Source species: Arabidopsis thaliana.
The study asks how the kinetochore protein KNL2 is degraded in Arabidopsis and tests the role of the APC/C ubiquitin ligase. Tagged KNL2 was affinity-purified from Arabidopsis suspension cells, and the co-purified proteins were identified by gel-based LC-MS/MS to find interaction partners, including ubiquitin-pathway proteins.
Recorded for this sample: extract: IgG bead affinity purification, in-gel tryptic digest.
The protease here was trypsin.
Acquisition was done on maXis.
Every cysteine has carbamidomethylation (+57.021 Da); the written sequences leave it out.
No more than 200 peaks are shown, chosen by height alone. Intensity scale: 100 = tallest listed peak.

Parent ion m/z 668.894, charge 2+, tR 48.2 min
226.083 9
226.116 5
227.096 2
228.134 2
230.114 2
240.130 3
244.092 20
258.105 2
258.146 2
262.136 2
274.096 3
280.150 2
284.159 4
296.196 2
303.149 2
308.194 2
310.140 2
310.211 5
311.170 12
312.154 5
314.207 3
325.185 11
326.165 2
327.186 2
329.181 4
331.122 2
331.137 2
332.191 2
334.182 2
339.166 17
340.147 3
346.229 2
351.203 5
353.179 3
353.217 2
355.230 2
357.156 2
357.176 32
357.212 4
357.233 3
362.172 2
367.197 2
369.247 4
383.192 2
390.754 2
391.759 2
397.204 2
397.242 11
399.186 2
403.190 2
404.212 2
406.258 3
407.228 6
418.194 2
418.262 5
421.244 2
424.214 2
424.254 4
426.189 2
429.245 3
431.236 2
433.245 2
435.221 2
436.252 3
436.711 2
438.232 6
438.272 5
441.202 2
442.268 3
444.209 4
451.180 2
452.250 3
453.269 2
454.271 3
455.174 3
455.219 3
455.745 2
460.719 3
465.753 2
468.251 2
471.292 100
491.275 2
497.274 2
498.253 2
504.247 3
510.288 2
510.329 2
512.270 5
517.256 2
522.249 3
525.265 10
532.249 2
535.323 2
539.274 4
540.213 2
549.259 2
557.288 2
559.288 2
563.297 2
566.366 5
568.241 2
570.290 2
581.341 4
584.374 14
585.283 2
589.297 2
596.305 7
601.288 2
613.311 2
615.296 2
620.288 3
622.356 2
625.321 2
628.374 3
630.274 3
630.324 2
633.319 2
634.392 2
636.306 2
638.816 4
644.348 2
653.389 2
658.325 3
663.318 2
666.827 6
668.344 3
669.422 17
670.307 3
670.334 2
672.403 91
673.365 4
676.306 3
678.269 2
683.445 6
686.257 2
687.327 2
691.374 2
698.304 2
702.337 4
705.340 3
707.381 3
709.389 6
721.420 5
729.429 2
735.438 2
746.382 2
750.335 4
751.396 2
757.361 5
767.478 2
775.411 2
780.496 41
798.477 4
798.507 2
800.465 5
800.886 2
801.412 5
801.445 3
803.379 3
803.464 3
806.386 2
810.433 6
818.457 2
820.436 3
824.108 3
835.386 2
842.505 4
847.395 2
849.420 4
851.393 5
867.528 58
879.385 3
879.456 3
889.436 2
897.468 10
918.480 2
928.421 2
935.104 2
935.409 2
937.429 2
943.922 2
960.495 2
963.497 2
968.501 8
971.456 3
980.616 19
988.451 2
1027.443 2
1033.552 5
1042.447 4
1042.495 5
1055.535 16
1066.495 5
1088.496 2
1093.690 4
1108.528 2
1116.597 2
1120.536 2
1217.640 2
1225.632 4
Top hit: ENLISPVLPQVK [99%]
Formula: C61H105N15O18
Calculated mass: 1335.7762 Da
Intensity explained: 38%
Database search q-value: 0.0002
Precursor neutral mass: 1335.773 Da
Order not fixed by the main ion series: E1-N2, P9-K12
Ions assigned: 226.083 b2-H2O, 228.134 internal NL, 244.092 b2, 284.159 internal SPV, 296.196 internal LIS-H2O, 310.211 internal PVL, 314.207 internal LIS, 325.185 internal PQV, 329.181 a3, 339.166 b3-H2O, 340.147 b3-NH3, 357.176 b3, 357.212 y3-NH3, 390.754 y7++, 397.242 internal ISPV, 438.272 internal VLPQ, 452.250 b4-H2O, 471.292 y4, 535.323 internal PVLPQ, 557.288 b5, 584.374 y5, 634.392 internal PVLPQV, 683.445 y6, 780.496 y7, 867.528 y8, 980.616 y9, 1093.690 y10